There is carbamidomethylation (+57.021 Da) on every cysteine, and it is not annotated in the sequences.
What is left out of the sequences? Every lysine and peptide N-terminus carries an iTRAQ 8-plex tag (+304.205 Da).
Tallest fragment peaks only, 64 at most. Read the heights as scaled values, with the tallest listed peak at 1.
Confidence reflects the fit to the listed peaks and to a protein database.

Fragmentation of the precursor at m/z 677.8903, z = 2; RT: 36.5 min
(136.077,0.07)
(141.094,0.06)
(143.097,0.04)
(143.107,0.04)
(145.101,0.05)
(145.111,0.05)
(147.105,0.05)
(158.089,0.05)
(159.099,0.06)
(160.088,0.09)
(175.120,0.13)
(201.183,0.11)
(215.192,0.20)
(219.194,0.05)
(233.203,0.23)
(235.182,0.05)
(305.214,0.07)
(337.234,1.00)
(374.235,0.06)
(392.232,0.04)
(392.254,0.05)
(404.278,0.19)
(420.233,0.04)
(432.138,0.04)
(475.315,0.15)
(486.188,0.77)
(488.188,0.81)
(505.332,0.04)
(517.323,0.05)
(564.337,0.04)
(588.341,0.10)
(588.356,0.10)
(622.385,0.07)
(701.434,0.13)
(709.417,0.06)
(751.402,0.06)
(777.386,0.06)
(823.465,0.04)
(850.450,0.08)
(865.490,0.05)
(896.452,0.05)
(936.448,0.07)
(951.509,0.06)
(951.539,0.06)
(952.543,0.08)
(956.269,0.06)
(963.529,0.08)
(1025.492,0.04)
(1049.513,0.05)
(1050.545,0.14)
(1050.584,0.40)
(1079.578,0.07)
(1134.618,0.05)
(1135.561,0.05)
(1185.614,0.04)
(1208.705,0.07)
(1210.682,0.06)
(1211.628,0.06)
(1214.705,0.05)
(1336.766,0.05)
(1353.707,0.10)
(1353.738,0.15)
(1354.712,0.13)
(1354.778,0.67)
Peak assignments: [(175.120, "y1 +R"), (751.402, "y6"), (850.450, "y7 +V"), (963.529, "y8 +I"), (505.332, "b2 +SI"), (158.089, "y1-NH3"), (1354.778, "p"), (136.077, "imm Y"), (305.214, "cleaved tag")]
Best hit: SIVYWGIGR (confidence 90%)
Modifications: only the fixed ones; Backbone bonds with an ion: 4 of 8; Species: Mus musculus; Observed mass: 1353.766 Da; Order not shown by the fragments: Y4-G8

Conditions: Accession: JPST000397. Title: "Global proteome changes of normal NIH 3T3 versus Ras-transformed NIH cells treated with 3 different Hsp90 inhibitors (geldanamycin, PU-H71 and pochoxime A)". Source organism: Mus musculus. The sample: material: cultured fibroblast cells; time: 24 h treatment; medium: DMEM with 10% fetal bovine serum; mixed in run: normal NIH-3T3 and Ras-transformed NIH-3T3 cells treated with vehicle (DMSO), geldanamycin, PU-H71 or pochoxime A. For digestion, trypsin was used. Analysis was carried out on TripleTOF 5600.